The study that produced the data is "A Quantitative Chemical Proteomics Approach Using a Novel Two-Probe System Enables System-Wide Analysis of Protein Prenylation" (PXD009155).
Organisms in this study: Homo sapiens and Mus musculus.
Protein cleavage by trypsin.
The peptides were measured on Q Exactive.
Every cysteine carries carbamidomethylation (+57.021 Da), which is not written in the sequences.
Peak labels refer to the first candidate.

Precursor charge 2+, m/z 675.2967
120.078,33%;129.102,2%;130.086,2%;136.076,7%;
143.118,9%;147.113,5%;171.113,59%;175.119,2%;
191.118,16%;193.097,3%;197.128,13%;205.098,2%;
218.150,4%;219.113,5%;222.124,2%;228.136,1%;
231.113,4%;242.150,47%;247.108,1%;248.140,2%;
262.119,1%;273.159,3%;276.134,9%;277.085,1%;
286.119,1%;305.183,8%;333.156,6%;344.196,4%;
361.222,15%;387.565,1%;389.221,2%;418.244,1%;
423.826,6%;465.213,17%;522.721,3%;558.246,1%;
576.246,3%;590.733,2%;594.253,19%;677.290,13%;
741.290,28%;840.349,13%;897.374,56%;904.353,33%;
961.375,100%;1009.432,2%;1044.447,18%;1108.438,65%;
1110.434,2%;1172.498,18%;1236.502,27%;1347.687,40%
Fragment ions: y1-H2O at 129.102, y1-NH3 at 130.086, imm(Y) at 136.076, a2 at 143.118, y1 at 147.113, b2 at 171.113, AF-CO internal at 191.118, FG internal at 205.098, y2 at 218.150, AF internal at 219.113, b3 at 242.150, GAF internal at 276.134, M(ox)E internal at 277.085, y3 at 305.183, GAFG internal at 333.156, a4 at 361.222, b4 at 389.221, y4 at 465.213, y5-H2O at 576.246, y5 at 594.253, y6-CH4SO at 677.290, y6 at 741.290, y8-CH4SO at 897.374, y7 at 904.353, y8 at 961.375, y9-CH4SO at 1044.447, y9 at 1108.438, y11-CH4SO at 1172.498, y11 at 1236.502
Putative IDs:
#1 IGAFGYM(ox)ECSAK | high
Chemical formula: C58H88N14O19S2
Mass error: -0.2 ppm
Share of listed intensity explained: 81%
Measured neutral mass: 1348.579 Da